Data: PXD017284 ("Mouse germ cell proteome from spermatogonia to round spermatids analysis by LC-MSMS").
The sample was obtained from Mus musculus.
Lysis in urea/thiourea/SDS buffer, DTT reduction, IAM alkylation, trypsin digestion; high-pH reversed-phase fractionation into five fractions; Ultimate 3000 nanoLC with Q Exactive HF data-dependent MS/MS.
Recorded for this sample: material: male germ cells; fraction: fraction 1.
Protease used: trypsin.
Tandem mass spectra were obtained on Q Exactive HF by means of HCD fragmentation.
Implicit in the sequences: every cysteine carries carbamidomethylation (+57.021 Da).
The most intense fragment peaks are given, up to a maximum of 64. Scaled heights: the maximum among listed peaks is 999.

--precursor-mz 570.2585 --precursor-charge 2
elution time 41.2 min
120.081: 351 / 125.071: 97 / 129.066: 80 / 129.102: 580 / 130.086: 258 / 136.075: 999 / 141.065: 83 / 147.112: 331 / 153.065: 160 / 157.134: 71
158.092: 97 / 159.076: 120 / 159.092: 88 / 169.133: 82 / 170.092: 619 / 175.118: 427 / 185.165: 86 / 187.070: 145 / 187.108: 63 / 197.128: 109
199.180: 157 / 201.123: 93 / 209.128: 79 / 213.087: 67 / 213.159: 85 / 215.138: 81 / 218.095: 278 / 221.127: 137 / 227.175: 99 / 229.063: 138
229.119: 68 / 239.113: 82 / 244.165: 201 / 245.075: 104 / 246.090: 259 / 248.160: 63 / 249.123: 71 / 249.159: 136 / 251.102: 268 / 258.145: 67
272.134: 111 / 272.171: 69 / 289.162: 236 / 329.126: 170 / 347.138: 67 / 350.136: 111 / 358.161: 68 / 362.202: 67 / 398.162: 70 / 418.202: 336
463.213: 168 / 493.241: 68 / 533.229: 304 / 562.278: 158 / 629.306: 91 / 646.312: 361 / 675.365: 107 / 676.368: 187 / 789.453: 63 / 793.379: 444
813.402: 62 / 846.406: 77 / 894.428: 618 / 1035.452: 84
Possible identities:
1. NMTFIDENR (near certain)
Modified residues: none
Molecular formula: C47H74N14O17S
Monoisotopic mass: 1138.5077 Da
Precursor error: -4.6 ppm
Bond coverage: 7 of 8
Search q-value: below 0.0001
Protein match: Translation factor Guf1, mitochondrial (Guf1, Q8C3X4)
Position in protein: 483-491
Organism: Mus musculus
Precursor neutral mass: 1138.502 Da
Fragment assignments: [(120.08, "imm F"), (158.09, "y(1)-NH3"), (175.12, "y(1)"), (218.10, "a(2)"), (229.06, "b(2)-NH3"), (246.09, "b(2)"), (272.13, "y(2)-NH3"), (289.16, "y(2)"), (329.13, "b(3)-H2O"), (347.14, "b(3)"), (358.16, "internal IDE"), (418.20, "y(3)"), (533.23, "y(4)"), (646.31, "y(5)"), (793.38, "y(6)"), (894.43, "y(7)")]